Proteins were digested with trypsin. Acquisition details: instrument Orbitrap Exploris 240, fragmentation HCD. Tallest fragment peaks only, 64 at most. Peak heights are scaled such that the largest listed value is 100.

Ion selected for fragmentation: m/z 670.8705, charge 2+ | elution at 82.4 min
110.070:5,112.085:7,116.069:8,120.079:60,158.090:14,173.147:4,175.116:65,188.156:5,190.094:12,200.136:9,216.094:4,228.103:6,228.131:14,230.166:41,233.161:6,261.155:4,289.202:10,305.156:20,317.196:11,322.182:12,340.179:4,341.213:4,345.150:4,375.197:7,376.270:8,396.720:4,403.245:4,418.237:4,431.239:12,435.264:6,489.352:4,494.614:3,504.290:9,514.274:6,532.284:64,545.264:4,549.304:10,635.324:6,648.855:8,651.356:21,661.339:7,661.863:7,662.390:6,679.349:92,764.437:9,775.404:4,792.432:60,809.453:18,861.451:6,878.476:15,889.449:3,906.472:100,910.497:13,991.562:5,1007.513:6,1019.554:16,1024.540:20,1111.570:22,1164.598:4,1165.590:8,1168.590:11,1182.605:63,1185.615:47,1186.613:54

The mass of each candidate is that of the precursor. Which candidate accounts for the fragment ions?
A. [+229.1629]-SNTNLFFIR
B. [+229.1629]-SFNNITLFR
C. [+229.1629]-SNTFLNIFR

[+229.1629]-SNTFLNIFR, labeled C. The counts of b and y ions that match are 9 for A, 7 for B and 15 for C.

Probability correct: 0.99
Assignments: 112.09: imm. R-NH3 | 120.08: imm. F | 158.09: y1-NH3 | 175.12: y1 | 200.14: LN-CO internal | 216.09: NT internal | 228.13: LN internal | 230.17: tag ion | 233.16: FL-CO internal | 261.16: FL internal | 289.20: a1 | 305.16: y2-NH3 | 317.20: b1 | 322.18: y2 | 341.21: LNI internal | 375.20: FLN internal | 396.72: y6-NH3++ | 403.25: a2 | 418.24: y3-NH3 | 431.24: b2 | 435.26: y3 | 504.29: a3 | 514.27: b3-H2O | 532.28: b3 | 549.30: y4 | 651.36: a4 | 661.34: b4-H2O | 661.86: prec-H2O++ | 662.39: y5 | 679.35: b4 | 764.44: a5 | 775.40: b5-NH3 | 792.43: b5 | 809.45: y6 | 878.48: a6 | 889.45: b6-NH3 | 906.47: b6 | 910.50: y7 | 991.56: a7 | 1007.51: y8-NH3 | 1019.55: b7 | 1024.54: y8